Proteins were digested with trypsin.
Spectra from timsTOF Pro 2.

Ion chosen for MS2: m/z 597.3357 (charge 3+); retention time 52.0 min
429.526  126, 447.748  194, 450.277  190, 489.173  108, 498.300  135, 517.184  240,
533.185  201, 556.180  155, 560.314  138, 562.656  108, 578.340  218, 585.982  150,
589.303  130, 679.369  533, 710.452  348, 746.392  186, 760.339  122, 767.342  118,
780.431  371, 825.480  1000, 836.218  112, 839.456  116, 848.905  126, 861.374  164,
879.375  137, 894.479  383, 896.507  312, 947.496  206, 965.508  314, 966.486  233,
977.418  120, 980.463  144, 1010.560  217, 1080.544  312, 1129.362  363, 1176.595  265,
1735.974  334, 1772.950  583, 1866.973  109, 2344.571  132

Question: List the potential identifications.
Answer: LREVVLDANTTQFKR
Match confidence: firm, 99%
Other possibilities: n/a

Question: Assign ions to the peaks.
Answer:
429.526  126 [unassigned], 447.748  194 [y_7^2+], 450.277  190 [y_3], 489.173  108 [unassigned], 498.300  135 [b_4], 517.184  240 [unassigned],
533.185  201 [unassigned], 556.180  155 [unassigned], 560.314  138 [unassigned], 562.656  108 [unassigned], 578.340  218 [y_4], 585.982  150 [unassigned],
589.303  130 [unassigned], 679.369  533 [unassigned], 710.452  348 [b_6], 746.392  186 [unassigned], 760.339  122 [unassigned], 767.342  118 [unassigned],
780.431  371 [y_6], 825.480  1000 [b_7], 836.218  112 [unassigned], 839.456  116 [unassigned], 848.905  126 [unassigned], 861.374  164 [unassigned],
879.375  137 [unassigned], 894.479  383 [y_7], 896.507  312 [b_8], 947.496  206 [y_8-18], 965.508  314 [y_8], 966.486  233 [unassigned],
977.418  120 [unassigned], 980.463  144 [unassigned], 1010.560  217 [b_9], 1080.544  312 [y_9], 1129.362  363 [unassigned], 1176.595  265 [y_10-17],
1735.974  334 [unassigned], 1772.950  583 [unassigned], 1866.973  109 [unassigned], 2344.571  132 [unassigned]

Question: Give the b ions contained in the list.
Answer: b4, b6, b7, b8 and b9.

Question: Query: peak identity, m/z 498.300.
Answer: m/z 498.300 = b_4; the first 4 residues (LREV), charge 1+.

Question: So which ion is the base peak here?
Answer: The ion b_7 gives the peak at m/z 825.480; it corresponds to the first 7 residues (LREVVLD), charge 1+.

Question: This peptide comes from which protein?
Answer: 1-phosphatidylinositol 4,5-bisphosphate phosphodiesterase beta-3 (PLCB3, Q01970), residues 1068 to 1082.